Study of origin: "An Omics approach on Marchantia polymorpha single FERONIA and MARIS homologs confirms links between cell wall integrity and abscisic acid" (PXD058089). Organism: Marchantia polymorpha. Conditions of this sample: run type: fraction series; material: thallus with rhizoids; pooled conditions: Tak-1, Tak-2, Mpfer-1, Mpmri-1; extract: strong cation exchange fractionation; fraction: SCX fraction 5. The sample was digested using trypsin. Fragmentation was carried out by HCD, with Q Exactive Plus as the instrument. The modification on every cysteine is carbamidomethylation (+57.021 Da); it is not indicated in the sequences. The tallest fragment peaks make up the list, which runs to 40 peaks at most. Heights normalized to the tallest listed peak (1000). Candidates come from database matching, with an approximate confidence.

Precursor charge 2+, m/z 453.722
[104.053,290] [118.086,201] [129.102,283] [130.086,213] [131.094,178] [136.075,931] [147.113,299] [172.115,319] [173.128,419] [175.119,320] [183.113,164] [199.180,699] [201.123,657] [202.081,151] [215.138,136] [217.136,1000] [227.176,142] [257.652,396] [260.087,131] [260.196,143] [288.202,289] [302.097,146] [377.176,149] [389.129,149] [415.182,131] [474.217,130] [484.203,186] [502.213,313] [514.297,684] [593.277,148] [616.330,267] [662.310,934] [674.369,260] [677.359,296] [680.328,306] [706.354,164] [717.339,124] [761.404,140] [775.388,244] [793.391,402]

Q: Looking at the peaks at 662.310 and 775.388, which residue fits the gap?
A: gap=113.078; residue=leucine or isoleucine (L/I); residue mass=113.084

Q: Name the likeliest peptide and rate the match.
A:
  MIGLDSDR | 0.98

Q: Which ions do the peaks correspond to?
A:
217.136  a2
662.310  y6
175.119  y1
104.053  imm M
775.388  y7
377.176  y3